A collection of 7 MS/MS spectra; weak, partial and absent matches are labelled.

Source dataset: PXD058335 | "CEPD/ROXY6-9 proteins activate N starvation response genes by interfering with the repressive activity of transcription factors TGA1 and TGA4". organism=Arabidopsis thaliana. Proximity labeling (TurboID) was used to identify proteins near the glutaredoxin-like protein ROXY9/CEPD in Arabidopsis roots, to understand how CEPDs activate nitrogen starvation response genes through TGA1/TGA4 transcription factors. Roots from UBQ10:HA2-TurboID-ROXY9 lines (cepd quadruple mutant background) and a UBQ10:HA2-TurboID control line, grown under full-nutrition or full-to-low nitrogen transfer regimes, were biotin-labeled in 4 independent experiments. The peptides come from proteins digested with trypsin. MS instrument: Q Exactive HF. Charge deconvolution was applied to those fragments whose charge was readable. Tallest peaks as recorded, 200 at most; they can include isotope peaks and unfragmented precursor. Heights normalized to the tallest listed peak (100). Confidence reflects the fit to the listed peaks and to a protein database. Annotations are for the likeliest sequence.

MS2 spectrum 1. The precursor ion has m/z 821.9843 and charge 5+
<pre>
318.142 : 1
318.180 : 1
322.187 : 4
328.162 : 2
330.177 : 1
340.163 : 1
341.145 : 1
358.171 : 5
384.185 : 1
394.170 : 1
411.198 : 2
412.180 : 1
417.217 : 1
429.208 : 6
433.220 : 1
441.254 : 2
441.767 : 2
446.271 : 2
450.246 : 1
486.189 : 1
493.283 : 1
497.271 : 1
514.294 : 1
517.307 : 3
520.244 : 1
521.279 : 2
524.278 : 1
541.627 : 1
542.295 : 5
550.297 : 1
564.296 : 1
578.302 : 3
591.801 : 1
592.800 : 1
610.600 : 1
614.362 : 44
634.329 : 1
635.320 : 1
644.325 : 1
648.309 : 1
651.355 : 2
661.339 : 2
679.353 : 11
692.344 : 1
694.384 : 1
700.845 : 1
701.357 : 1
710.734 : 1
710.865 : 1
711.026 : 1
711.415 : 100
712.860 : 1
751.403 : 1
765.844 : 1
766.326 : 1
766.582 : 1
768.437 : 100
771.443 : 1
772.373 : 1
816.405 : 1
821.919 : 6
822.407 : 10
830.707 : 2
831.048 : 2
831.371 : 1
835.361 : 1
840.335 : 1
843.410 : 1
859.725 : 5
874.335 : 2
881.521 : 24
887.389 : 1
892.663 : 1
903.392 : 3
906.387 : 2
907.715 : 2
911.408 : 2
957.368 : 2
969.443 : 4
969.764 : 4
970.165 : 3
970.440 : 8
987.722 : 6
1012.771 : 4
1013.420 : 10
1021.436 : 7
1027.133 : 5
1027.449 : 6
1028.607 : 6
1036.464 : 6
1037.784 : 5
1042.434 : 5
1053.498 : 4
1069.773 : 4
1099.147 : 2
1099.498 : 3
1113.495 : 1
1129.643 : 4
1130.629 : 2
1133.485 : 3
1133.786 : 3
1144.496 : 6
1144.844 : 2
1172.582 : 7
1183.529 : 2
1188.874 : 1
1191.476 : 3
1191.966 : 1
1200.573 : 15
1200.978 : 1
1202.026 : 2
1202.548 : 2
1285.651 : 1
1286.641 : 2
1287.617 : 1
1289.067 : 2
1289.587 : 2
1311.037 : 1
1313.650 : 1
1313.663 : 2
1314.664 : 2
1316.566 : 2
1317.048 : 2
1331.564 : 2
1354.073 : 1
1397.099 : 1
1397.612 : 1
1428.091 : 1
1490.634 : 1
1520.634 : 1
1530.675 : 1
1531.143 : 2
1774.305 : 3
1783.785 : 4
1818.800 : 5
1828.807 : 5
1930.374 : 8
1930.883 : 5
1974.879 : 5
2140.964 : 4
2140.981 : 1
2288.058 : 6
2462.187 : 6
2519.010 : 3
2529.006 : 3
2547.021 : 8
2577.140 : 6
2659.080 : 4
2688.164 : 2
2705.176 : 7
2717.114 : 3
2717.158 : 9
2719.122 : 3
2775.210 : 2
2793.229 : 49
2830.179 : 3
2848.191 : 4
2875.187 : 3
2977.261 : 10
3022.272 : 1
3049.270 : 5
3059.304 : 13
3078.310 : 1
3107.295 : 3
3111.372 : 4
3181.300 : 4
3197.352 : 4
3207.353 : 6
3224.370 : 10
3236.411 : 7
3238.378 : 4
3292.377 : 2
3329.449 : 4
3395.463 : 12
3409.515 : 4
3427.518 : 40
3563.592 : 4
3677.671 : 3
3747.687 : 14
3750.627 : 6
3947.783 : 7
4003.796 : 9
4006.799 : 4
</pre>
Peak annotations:
318.142 → internal-PGY
318.180 → internal-GFL
322.187 → internal-AIH
328.162 → internal-GAQA
330.177 → a4
340.163 → b4-H2O
341.145 → b4-NH3
358.171 → b4
411.198 → b5-H2O
412.180 → b5-NH3
417.217 → b9(2+)
429.208 → b5
441.254 → y9(2+)
446.271 → y4
450.246 → internal-QAIH
514.294 → a6
517.307 → y5
524.278 → b6-H2O
542.295 → b6
614.362 → y6
635.320 → internal-PGYGFL
651.355 → a7
661.339 → b7-H2O
679.353 → b7
692.344 → b14-NH3(2+)
694.384 → y7-NH3
700.845 → b14(2+)
711.415 → y7
751.403 → y15(2+)
768.437 → y8
816.405 → b9-NH3
843.410 → b17-H2O(2+)
881.521 → y9
906.387 → y17-NH3(2+)
1028.607 → y10
1036.464 → b11-NH3
1053.498 → b11
1129.643 → y11
1172.582 → a12
1183.529 → b12-NH3
1188.874 → y33(3+)
1200.573 → b12
1202.026 → y22(2+)
1289.067 → y24(2+)
1313.663 → b13
1314.664 → b13+i
1397.099 → y26(2+)
1397.612 → y26(2+)+i
1530.675 → b29-H2O(2+)
1531.143 → b29-NH3(2+)
1774.305 → y33-NH3(2+)
1818.800 → b18
1828.807 → y17
1930.374 → y36-NH3(2+)
1930.883 → y36-NH3(2+)+i
2140.964 → y20
2288.058 → y21
2577.140 → y24
2688.164 → y25-H2O
2775.210 → y26-H2O
2793.229 → y26
2977.261 → b28
3078.310 → b29
3207.353 → b30-H2O
3395.463 → b32
3409.515 → y32-H2O
3427.518 → y32
3677.671 → y34
3747.687 → b36
3947.783 → y37
Peptide matches:
1. TGAQAIHPGYGFLSESSDFAQLC[+57.0215]EDSGLTFIGPPASAIR with a calcium ion in place of two protons (+37.947 Da) (unlocalised) [0.90]

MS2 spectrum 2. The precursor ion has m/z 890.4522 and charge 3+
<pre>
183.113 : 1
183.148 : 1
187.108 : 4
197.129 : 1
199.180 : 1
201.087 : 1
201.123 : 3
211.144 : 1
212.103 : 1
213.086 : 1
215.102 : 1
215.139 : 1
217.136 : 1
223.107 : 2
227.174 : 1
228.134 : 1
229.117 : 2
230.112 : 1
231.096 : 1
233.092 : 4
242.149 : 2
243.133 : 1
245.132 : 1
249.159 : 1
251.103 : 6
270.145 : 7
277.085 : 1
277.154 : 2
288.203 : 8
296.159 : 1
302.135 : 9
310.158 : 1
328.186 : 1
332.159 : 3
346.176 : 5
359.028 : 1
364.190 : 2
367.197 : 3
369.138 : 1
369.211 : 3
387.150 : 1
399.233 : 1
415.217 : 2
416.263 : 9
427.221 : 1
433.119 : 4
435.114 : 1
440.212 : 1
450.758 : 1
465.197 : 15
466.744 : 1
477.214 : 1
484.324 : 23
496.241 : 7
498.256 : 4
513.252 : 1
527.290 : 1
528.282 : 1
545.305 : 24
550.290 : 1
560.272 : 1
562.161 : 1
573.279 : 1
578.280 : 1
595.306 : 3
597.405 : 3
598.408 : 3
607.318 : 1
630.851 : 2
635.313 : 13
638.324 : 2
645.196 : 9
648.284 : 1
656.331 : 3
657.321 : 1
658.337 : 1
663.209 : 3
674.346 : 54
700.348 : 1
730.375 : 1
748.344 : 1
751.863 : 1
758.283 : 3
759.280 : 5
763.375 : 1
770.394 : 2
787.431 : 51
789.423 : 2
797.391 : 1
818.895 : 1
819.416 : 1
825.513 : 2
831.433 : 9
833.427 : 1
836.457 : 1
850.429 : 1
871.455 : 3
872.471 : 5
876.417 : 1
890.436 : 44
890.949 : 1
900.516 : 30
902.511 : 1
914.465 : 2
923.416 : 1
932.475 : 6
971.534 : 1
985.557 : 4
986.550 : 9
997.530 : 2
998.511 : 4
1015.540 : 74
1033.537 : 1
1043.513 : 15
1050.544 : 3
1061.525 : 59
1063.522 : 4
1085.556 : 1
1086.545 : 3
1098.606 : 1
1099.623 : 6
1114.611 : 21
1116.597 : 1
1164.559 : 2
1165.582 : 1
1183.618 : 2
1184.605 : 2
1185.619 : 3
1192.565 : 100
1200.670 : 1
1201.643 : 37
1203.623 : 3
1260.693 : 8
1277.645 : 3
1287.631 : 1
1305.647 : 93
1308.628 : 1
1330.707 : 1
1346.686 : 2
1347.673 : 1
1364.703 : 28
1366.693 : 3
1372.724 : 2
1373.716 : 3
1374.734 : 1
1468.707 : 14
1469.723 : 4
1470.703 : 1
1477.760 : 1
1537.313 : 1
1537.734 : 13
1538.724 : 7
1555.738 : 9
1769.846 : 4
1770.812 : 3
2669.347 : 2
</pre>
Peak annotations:
183.113 → internal-VT-H2O
187.108 → internal-SV
197.129 → internal-PV
199.180 → internal-LI-CO
201.123 → internal-VT
213.086 → internal-TE-H2O
215.102 → internal-VD
215.139 → internal-IE-CO
217.136 → internal-MI-CO
223.107 → internal-YS-CO
227.174 → internal-LI
228.134 → internal-QV
229.117 → internal-VE
231.096 → internal-TE
233.092 → internal-YS-H2O
242.149 → a2
243.133 → internal-IE
245.132 → internal-MI
249.159 → internal-IY-CO
251.103 → internal-YS
270.145 → b2
277.154 → internal-IY
288.203 → y2
302.135 → internal-SVD
328.186 → internal-VDL
369.138 → internal-EEQ-H2O
369.211 → b3
387.150 → internal-EEQ
399.233 → y3-NH3
415.217 → internal-SVDL
416.263 → y3
427.221 → internal-PVTE
450.758 → y7(2+)
465.197 → internal-YSVD
466.744 → b8(2+)
498.256 → b4
527.290 → y4-H2O
528.282 → y4-NH3
545.305 → y4
607.318 → a5
635.313 → b5
656.331 → y5-H2O
657.321 → y5-NH3
674.346 → y5
770.394 → y6-NH3
787.431 → y6
818.895 → b14-H2O(2+)
831.433 → b7
876.417 → b15-H2O(2+)
900.516 → y7
914.465 → b8-H2O
932.475 → b8
997.530 → y8-H2O
998.511 → b17(2+)
1015.540 → y8
1033.537 → a9
1043.513 → b9-H2O
1061.525 → b9
1086.545 → y18(2+)
1114.611 → y9
1183.618 → y10-H2O
1184.605 → y10-NH3
1192.565 → b10
1201.643 → y10
1287.631 → b11-H2O
1305.647 → b11
1346.686 → y11-H2O
1364.703 → y11
1468.707 → b12
1469.723 → b12+i
1537.734 → b13-H2O
1538.724 → b13-H2O+i
1555.738 → b13
1769.846 → b15
2669.347 → precursor
Peptide matches:
1. [+27.9949]-IQVEHPVTEMIYSVDLIEEQIR [0.80]
2. another sequence or form [0.20]

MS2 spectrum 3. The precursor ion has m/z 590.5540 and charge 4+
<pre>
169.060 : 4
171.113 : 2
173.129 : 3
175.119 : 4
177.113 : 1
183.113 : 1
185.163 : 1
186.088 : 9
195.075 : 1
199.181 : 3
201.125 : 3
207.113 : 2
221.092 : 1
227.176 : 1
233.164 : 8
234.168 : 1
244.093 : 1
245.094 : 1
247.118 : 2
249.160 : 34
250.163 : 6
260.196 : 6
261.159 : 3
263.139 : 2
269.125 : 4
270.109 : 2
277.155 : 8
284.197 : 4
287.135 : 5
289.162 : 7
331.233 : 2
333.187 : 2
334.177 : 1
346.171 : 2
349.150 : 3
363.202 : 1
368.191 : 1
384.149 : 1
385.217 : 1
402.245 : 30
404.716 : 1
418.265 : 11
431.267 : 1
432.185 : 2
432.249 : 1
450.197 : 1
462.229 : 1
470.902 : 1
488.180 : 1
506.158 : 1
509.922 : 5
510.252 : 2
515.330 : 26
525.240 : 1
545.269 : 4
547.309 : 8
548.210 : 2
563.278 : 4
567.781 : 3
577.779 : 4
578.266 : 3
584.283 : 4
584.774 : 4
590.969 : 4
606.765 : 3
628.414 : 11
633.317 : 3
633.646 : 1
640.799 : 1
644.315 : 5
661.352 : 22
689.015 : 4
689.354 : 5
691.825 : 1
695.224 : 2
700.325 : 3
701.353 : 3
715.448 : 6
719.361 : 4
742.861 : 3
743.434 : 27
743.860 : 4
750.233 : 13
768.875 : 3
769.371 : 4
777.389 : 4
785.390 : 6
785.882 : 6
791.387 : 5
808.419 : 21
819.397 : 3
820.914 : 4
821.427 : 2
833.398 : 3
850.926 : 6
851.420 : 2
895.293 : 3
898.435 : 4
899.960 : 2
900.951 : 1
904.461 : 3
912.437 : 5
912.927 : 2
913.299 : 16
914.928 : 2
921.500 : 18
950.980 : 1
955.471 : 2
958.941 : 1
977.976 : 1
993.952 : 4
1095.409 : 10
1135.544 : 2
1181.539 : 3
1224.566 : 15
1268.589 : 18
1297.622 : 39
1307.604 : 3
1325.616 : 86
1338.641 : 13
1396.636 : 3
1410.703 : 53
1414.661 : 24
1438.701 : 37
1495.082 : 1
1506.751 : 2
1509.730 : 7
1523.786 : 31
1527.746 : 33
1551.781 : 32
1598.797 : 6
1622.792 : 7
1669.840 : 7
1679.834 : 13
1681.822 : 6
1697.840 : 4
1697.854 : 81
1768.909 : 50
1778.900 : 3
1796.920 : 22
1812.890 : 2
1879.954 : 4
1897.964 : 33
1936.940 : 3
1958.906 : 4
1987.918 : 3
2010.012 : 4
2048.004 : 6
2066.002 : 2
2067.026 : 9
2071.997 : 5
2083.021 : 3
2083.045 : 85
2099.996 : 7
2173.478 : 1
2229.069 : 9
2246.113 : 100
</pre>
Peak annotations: -
Peptide matches: unknown

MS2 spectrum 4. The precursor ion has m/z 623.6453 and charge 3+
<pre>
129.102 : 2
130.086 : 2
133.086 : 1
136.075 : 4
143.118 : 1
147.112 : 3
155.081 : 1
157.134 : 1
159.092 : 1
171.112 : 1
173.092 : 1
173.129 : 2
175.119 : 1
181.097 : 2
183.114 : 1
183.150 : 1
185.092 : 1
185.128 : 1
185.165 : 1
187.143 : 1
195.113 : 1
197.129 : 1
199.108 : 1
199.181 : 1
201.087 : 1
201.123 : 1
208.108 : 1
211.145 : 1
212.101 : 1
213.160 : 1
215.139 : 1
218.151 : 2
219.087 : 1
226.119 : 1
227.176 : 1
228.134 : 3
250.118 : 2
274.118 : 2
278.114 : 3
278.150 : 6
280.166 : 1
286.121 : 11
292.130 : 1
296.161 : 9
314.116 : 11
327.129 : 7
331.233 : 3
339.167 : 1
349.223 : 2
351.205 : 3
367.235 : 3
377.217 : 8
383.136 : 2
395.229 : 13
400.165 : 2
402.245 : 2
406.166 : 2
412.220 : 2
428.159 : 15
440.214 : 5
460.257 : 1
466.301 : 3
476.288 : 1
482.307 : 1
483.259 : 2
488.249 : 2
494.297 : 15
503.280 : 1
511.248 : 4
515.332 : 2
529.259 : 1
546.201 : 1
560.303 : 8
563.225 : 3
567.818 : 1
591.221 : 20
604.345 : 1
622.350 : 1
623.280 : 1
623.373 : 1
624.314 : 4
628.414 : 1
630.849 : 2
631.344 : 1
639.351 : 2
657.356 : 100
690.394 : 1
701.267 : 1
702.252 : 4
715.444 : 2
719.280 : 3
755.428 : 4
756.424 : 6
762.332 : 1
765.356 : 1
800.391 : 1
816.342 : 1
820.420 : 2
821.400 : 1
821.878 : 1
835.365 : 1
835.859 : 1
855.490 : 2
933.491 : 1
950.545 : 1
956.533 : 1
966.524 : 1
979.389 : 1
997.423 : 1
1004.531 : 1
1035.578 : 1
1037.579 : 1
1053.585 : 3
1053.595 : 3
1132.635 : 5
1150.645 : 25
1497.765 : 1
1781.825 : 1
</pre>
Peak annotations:
129.102 → y1-H2O
130.086 → y1-NH3
136.075 → Y immonium
143.118 → internal-GI-CO
147.112 → y1
155.081 → internal-PG
157.134 → internal-LA-CO
171.112 → internal-GI
181.097 → internal-PT-H2O
185.128 → internal-LA
195.113 → internal-PP
197.129 → internal-VP
199.108 → internal-PT
201.123 → y2-NH3
212.101 → internal-PGG
218.151 → y2
226.119 → internal-QP
228.134 → internal-IN
250.118 → internal-NY-CO
278.114 → internal-NY
278.150 → internal-PPT-H2O
286.121 → a3
292.130 → internal-YQ
296.161 → internal-PPT
314.116 → b3
327.129 → internal-PGGD
331.233 → y3
395.229 → internal-PPTV
400.165 → a4
428.159 → b4
440.214 → internal-PGGDL
494.297 → internal-PPTVV
503.280 → y5
511.248 → internal-PGGDLA
560.303 → y6
563.225 → a5
591.221 → b5
630.849 → y13-H2O(2+)
639.351 → y7-H2O
657.356 → y7
701.267 → b6-H2O
702.252 → b6-NH3
719.280 → b6
756.424 → y8
855.490 → y9
956.533 → y10
1035.578 → y11-H2O
1053.595 → y11
1132.635 → y12-H2O
1150.645 → y12
Peptide matches:
1. C[+39.9949]GINYQPPTVVPGGDLAK [0.70]
2. another sequence or form [0.30]

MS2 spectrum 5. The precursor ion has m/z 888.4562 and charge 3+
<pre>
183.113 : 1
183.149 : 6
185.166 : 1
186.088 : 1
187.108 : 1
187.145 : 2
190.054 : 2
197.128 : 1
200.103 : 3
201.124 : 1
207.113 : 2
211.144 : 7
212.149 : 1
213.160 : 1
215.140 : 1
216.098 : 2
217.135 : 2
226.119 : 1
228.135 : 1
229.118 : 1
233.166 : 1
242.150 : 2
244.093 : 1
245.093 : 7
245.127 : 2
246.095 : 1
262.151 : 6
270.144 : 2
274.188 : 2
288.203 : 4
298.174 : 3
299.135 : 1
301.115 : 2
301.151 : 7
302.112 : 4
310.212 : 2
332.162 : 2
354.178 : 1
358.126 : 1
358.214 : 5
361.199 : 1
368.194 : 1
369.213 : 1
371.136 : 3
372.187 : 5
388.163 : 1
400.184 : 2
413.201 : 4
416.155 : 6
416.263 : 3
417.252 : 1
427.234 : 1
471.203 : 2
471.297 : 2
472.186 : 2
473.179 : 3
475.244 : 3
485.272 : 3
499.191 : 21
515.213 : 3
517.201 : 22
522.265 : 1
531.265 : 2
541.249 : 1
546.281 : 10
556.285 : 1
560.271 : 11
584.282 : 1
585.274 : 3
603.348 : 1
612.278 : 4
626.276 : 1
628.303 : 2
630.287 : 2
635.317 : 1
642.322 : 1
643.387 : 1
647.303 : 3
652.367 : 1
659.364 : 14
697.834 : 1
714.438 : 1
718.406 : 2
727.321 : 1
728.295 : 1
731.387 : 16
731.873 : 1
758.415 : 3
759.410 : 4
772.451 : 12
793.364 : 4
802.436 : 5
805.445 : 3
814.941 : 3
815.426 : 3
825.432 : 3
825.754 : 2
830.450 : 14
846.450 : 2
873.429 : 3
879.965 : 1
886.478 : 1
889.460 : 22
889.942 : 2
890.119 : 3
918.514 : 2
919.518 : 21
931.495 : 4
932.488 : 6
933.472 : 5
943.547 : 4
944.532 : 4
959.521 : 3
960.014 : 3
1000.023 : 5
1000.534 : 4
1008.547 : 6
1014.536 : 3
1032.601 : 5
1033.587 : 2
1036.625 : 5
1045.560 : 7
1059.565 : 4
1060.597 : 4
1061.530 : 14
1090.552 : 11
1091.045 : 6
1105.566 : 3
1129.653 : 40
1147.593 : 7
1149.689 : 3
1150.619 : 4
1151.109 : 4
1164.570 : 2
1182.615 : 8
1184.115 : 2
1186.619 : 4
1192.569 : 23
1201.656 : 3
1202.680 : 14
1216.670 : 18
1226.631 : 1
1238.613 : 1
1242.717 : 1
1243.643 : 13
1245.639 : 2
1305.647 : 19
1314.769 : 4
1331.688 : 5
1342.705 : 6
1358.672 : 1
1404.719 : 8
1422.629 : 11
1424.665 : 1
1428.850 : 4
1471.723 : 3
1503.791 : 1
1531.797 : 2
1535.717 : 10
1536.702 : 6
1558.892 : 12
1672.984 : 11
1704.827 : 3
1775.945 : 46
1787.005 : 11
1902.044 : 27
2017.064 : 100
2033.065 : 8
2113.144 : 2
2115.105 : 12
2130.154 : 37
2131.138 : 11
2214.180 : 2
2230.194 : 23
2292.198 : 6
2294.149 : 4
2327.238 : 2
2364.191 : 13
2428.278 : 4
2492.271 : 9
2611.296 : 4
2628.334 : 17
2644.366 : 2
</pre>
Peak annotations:
301.151 → b3
354.178 → b4-H2O
361.199 → y2
372.187 → b4
475.244 → y3
485.272 → b5
546.281 → y4
647.303 → b11(2+)
659.364 → y5
772.451 → y6
919.518 → y7
1032.601 → y8
1059.565 → b18(2+)
1129.653 → y9
2292.198 → y18
Peptide matches:
1. TAQALM[+15.9949]DFNREQLPLFIIANWR [0.90]

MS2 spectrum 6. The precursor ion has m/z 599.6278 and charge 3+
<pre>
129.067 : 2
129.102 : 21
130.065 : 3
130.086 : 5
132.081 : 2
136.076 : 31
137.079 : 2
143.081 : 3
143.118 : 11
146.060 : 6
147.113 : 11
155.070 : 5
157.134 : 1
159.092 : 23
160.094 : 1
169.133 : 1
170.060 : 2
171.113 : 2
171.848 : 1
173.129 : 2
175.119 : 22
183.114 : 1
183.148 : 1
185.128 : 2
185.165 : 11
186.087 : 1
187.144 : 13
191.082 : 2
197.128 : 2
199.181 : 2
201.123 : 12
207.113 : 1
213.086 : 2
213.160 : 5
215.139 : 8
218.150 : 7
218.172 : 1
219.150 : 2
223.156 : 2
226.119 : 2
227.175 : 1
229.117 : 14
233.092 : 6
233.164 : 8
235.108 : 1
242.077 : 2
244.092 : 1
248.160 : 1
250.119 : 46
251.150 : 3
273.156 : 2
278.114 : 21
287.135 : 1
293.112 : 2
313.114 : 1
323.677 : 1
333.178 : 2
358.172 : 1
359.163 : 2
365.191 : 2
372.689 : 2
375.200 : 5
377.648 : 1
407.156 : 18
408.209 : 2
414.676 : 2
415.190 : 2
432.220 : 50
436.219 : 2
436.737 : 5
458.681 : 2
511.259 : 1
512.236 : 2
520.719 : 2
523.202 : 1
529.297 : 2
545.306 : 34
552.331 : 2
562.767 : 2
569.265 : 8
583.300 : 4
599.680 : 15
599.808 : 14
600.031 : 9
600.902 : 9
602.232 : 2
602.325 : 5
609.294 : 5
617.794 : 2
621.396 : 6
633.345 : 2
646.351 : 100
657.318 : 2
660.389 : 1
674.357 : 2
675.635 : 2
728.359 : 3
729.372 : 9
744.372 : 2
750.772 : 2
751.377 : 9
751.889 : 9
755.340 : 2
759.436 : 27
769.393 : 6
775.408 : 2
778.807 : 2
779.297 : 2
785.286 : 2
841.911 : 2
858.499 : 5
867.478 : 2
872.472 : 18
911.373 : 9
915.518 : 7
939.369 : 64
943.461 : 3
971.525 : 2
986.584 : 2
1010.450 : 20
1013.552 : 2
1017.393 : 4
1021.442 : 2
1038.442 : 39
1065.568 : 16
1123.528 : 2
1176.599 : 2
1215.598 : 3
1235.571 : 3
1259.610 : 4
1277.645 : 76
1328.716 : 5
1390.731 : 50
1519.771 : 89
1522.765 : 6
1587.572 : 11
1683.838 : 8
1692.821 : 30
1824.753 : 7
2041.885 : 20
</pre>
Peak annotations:
129.067 → internal-GA
136.076 → Y immonium
137.079 → Y immonium+i
143.118 → internal-IG-CO
171.113 → internal-IG
175.119 → y1
185.165 → internal-VI-CO
186.087 → internal-GQ
187.144 → internal-IT-CO
197.128 → internal-IT-H2O
213.160 → internal-VI
215.139 → internal-IT
250.119 → a2
273.156 → y5(2+)
278.114 → b2
287.135 → y2-NH3
293.112 → internal-YE
323.677 → y6(2+)
358.172 → y3-NH3
375.200 → y3
407.156 → b3
415.190 → y4-NH3
432.220 → y4
545.306 → y5
646.351 → y6
759.436 → y7
858.499 → y8
1010.450 → a9
1038.442 → b9
1277.645 → y12
1390.731 → y13
1519.771 → y14
Peptide matches:
1. NYELPDGQVITIGAER, carrying a sodium ion in place of a proton (+21.982 Da) at an undetermined site [0.90]

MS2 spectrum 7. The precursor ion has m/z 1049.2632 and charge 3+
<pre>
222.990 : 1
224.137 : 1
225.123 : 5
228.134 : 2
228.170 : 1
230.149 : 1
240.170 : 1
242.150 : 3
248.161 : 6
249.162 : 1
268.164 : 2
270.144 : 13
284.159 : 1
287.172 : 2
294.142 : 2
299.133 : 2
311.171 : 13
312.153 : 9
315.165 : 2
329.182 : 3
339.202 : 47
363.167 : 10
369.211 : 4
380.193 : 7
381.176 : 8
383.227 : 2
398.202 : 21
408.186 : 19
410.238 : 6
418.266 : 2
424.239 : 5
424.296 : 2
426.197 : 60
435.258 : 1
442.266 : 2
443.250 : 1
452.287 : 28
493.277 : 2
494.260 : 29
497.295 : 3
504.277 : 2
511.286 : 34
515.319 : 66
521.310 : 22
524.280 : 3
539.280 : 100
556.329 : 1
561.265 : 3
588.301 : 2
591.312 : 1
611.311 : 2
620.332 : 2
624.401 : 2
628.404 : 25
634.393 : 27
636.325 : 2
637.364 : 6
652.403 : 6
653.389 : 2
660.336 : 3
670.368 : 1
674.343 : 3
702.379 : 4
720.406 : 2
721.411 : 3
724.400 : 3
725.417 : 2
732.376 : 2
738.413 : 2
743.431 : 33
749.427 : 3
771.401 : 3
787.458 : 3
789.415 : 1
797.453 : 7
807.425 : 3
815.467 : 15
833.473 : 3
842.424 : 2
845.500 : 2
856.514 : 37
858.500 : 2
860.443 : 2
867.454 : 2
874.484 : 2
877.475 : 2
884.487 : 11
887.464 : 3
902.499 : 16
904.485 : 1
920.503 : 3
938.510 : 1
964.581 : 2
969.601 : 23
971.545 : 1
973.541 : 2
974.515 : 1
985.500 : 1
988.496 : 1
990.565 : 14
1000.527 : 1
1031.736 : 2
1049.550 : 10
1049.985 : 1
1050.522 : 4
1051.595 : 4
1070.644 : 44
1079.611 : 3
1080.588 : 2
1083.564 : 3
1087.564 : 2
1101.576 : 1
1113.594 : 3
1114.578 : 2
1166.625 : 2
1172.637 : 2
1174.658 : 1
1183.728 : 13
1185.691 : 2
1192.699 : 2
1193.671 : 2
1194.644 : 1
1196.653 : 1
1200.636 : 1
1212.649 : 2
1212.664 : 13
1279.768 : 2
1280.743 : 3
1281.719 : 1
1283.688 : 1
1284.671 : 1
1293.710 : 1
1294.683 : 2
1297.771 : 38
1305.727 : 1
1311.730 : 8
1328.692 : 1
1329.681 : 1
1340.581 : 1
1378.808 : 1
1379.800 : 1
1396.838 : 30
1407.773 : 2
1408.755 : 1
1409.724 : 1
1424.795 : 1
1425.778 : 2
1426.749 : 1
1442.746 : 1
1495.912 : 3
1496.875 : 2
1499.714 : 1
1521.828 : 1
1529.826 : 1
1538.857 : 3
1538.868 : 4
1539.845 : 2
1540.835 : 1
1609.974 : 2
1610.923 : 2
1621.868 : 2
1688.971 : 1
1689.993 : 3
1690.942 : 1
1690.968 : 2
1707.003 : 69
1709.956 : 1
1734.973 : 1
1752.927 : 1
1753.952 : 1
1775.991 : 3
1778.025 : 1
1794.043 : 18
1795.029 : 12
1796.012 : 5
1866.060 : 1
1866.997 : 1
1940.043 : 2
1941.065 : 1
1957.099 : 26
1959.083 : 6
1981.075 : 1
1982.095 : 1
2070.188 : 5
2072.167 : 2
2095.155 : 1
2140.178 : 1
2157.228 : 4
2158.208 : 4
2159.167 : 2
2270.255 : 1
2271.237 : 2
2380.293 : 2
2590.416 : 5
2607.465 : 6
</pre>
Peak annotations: -
Peptide matches: unassigned